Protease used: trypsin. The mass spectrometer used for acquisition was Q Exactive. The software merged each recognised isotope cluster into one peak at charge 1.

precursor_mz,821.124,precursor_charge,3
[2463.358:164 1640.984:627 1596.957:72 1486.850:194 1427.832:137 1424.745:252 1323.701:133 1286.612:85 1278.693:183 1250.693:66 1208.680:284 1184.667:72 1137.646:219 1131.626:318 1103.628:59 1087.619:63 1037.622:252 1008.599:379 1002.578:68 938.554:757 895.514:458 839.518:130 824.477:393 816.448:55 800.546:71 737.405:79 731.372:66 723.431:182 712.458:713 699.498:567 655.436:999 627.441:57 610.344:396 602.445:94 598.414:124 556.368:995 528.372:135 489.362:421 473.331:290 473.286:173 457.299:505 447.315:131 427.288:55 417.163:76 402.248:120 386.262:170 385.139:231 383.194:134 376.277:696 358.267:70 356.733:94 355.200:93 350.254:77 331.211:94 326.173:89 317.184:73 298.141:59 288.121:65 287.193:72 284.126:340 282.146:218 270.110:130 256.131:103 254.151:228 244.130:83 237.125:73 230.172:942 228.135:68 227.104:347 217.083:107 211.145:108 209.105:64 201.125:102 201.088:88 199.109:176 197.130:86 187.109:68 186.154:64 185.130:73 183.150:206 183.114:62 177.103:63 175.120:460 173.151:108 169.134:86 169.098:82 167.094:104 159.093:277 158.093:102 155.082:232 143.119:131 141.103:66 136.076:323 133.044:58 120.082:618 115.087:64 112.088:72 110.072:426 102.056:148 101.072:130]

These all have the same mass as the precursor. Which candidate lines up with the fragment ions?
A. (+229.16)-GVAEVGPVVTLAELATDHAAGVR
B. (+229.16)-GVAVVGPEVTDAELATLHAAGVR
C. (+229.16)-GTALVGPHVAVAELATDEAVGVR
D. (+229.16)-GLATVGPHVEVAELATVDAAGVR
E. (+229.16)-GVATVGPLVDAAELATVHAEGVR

Option B.

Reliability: very high, 99%
Marked peaks: 175.12: y1; 331.21: y3; 402.25: y4; 473.29: y5; 610.34: y6; 723.43: y7; 824.48: y8; 895.51: y9; 1008.60: y10; 1137.65: y11; 1208.68: y12; 1323.70: y13; 1424.75: y14; 287.19: b1; 386.26: b2; 457.30: b3; 556.37: b4; 655.44: b5; 712.46: b6; 938.55: b8; 1037.62: b9; 158.09: y1-NH3; 358.27: a2; 528.37: a4; 627.44: a5; 155.08: internal GP; 183.11: internal VT-H2O; 185.13: internal LA; 199.11: internal PE-CO; 201.09: internal AE; 201.13: internal VT; 209.11: internal HA; 217.08: internal TD; 227.10: internal PE; 228.14: internal AGV; 254.15: internal VGP; 270.11: internal TDA-H2O; 284.13: internal GPE; 288.12: internal TDA; 326.17: internal PEV; 383.19: internal VGPE; 417.16: internal TDAE; 102.06: imm(E); 110.07: imm(H); 112.09: imm(R-NH3); 230.17: intact tag